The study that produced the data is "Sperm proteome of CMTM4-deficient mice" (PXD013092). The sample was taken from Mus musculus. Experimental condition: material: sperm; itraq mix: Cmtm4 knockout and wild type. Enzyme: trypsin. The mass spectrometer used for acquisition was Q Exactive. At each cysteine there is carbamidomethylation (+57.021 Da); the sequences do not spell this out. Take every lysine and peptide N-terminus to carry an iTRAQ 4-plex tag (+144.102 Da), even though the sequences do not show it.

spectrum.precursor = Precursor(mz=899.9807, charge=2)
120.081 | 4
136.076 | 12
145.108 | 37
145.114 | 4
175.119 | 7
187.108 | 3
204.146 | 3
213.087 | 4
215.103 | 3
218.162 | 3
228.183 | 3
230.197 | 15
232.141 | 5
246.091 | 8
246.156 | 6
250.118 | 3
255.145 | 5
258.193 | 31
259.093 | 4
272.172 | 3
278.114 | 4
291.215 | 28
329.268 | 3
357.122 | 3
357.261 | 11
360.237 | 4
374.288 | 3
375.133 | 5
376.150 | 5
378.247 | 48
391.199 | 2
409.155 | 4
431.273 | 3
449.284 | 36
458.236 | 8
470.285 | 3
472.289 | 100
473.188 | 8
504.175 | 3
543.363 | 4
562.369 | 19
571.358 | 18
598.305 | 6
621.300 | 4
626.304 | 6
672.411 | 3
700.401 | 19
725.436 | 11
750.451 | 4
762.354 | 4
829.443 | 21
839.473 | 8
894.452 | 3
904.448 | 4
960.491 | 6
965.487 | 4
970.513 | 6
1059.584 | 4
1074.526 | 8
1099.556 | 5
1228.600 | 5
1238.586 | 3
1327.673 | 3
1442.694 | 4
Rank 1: LVDVEEMNYLASK (confidence 0.99)
Formula: C74[13C]6H131N17[15N]2O25S
Monoisotopic mass: 1797.9426 Da
Precursor error: +2.3 ppm
Explained intensity: 82%
Bonds covered: 12 of 12
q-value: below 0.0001
From protein: Long-chain-fatty-acid--CoA ligase 1 (Acsl1, P41216)
Protein positions: 492-504
Protein's organism: Mus musculus
Peaks accounted for: 472.289: b3, 378.247: y2, 145.108: whole tag, 449.284: y3, 258.193: b1, 291.215: y1, 829.443: b6, 562.369: y4, 700.401: b5, 571.358: b4, 230.197: a1, 136.076: imm Y, 357.261: b2, 725.436: y5, 1074.526: b8, 839.473: y6, 246.091: internal MN, 473.188: internal DVEE, 970.513: y7, 960.491: b7, 1099.556: y8, 1228.600: y9, 375.133: internal EMN, 543.363: a4, 360.237: y2-H2O, 1442.694: y11, 278.114: internal NY, 259.093: internal EE, 409.155: internal MNY, 250.118: internal NY-CO, 431.273: y3-H2O, 215.103: internal VD, 357.122: internal EMN-H2O, 187.108: internal VD-CO, 504.175: internal EEMN, 329.268: a2, 1327.673: y10, 391.199: internal NYL